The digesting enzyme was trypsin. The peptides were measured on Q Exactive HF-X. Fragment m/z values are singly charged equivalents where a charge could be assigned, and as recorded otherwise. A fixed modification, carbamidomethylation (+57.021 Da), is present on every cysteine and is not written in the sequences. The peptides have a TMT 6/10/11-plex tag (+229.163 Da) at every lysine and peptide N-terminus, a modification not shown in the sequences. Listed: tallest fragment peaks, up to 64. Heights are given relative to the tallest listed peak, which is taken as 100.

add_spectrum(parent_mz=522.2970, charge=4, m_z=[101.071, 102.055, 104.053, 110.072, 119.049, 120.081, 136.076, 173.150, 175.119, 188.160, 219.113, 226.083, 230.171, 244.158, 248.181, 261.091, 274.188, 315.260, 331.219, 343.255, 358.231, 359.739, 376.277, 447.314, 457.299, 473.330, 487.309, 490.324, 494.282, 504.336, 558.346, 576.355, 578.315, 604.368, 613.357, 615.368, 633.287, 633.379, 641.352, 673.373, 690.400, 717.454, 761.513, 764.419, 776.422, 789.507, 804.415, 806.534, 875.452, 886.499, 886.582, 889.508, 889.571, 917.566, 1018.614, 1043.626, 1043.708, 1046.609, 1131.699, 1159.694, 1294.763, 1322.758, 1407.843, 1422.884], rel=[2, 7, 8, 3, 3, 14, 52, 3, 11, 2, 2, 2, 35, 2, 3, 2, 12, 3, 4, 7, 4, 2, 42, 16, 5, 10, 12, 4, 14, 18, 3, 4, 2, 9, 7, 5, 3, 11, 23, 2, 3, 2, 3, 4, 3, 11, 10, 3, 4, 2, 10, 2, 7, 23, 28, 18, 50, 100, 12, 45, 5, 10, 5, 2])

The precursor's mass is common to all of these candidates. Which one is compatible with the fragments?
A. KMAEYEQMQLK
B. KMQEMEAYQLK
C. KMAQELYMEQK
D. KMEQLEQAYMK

Final answer: C, KMAQELYMEQK.

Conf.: 99%
What each peak is: {"Imm-Q": 101.071, "Imm-E": 102.055, "Imm-M": 104.053, "Imm-Y": 136.076, "intact tag": 230.171, "y2-NH3²⁺": 244.158, "int. ME": 261.091, "b2²⁺": 359.739, "y1": 376.277, "y2-NH3": 487.309, "y2": 504.336, "y3-H2O": 615.368, "y3": 633.379, "a3": 761.513, "y4": 764.419, "b3": 789.507, "a4": 889.571, "b4": 917.566, "a5": 1018.614, "b5": 1046.609, "a6": 1131.699, "b6": 1159.694, "a7": 1294.763, "b7": 1322.758}